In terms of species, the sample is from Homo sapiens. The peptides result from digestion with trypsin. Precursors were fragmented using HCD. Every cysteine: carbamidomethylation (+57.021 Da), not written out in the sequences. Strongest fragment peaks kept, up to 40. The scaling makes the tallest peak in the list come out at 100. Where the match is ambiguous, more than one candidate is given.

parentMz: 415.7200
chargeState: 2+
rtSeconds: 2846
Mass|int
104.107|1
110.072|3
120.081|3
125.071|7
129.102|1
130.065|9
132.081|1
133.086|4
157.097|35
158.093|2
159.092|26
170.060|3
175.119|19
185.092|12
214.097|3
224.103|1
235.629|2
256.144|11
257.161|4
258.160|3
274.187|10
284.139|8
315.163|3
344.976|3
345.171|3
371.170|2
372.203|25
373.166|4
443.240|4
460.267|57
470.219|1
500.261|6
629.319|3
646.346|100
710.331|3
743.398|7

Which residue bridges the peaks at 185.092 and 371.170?
Delta = 186.078; match: tryptophan (W) (residue mass 186.079).

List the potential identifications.
SPWWVR (secure)

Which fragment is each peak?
{"a2": 157.097, "y1-NH3": 158.093, "W immonium": 159.092, "y1": 175.119, "b2": 185.092, "int. PW-CO": 256.144, "y2-NH3": 257.161, "y2": 274.187, "int. PW": 284.139, "y4-NH3^2+": 315.163, "int. WW-CO": 345.171, "b3": 371.170, "y5^2+": 372.203, "int. WW": 373.166, "y3-NH3": 443.240, "y3": 460.267, "int. PWW": 470.219, "y4-NH3": 629.319, "y4": 646.346, "y5": 743.398}